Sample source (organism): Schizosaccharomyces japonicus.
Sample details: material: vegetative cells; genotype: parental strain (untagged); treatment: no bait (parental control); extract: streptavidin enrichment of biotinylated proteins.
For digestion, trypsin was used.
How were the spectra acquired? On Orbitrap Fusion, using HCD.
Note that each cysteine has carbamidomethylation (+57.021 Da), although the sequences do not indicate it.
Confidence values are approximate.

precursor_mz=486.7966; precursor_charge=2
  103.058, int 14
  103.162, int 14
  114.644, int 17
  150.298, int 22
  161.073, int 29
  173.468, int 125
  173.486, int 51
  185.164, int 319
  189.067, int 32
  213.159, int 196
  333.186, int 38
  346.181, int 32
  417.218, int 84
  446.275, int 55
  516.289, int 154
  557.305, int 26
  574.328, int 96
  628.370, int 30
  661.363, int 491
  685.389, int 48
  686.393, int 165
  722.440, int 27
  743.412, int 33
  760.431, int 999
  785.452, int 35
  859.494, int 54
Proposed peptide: LVVSQLSAR, probability 99%
Chemical formula: C42H77N13O13; Theoretical neutral mass: 971.5764 Da; Precursor error: +2.3 ppm; Explained intensity: 72%; Bonds covered: 6 of 8; Source protein: Multifunctional fusion protein (put2, B6K1X2); Residues: 473-481; Precursor neutral mass: 971.579 Da
Explained peaks:
  103.058, int 14 <?>
  103.162, int 14 <?>
  114.644, int 17 <?>
  150.298, int 22 <?>
  161.073, int 29 <?>
  173.468, int 125 <?>
  173.486, int 51 <?>
  185.164, int 319 <a2+>
  189.067, int 32 <?>
  213.159, int 196 <b2+>
  333.186, int 38 <y3+>
  346.181, int 32 <?>
  417.218, int 84 <?>
  446.275, int 55 <y4+>
  516.289, int 154 <?>
  557.305, int 26 <y5-NH3+>
  574.328, int 96 <y5+>
  628.370, int 30 <?>
  661.363, int 491 <y6+>
  685.389, int 48 <?>
  686.393, int 165 <?>
  722.440, int 27 <?>
  743.412, int 33 <y7-NH3+>
  760.431, int 999 <y7+>
  785.452, int 35 <?>
  859.494, int 54 <y8+>